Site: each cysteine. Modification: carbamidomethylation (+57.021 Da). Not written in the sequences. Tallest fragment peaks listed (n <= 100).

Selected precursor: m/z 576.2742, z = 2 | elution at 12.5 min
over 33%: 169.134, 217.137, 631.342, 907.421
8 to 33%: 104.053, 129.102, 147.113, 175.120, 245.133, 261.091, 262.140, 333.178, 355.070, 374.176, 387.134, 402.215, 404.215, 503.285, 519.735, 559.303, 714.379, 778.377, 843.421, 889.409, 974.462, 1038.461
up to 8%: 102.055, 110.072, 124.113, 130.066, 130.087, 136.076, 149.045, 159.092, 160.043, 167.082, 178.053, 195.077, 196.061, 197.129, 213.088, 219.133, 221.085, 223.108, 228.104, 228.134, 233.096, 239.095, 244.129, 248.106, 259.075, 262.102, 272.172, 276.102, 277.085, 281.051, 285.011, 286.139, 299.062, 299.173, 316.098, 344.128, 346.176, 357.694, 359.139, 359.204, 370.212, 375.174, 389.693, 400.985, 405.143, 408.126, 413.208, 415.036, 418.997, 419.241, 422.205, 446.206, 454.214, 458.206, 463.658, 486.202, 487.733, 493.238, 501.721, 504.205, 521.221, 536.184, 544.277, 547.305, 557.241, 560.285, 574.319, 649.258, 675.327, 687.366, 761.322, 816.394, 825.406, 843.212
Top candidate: IMEM[Oxidation]GAVAADK, probability 99%
Modified residues: oxidation on M4 | Calculated mass: 1150.5362 Da | Mass error: -2.1 ppm | Bond coverage: 10 of 10 | Source protein: BAG family molecular chaperone regulator 3 (BAG3, O95817) | Residues: 524-534 | Specificity: one end was not made by the enzyme | Order not fixed by the main ion series: none
Assignments: 147.113 (y1), 262.140 (y2), 333.178 (y3), 404.215 (y4), 503.285 (y5), 574.319 (y6), 631.342 (y7), 778.377 (y8), 389.693 (y8++), 907.421 (y9), 454.214 (y9++), 1038.461 (y10), 519.735 (y10++), 245.133 (b2), 374.176 (b3), 129.102 (y1-H2O), 130.087 (y1-NH3), 244.129 (y2-H2O), 714.379 (y8-CH4SO), 357.694 (y8-CH4SO++), 843.421 (y9-CH4SO), 889.409 (y9-H2O), 974.462 (y10-CH4SO), 487.733 (y10-CH4SO++), 217.137 (a2), 544.277 (prec-CH4SO++), 228.134 (internal GAV), 233.096 (internal ME-CO), 259.075 (internal EM[Oxidation]-H2O), 261.091 (internal ME), 276.102 (internal M[Oxidation]GA), 277.085 (internal EM[Oxidation]), 299.173 (internal GAVA), 405.143 (internal EM[Oxidation]GA), 408.126 (internal MEM[Oxidation]), 102.055 (imm E), 104.053 (imm M)

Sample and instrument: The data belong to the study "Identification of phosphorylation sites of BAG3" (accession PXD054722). The biological material was derived from Homo sapiens. Sample conditions: strain: HEK293; material: cells; genotype: BAG3-FLAG + CaMKIIδ(D-S)-Myc overexpression; extract: anti-FLAG immunoprecipitate, BAG3 gel band, trypsin digest. Digestion was done with trypsin. The spectra come from Q Exactive, and fragmentation was by HCD.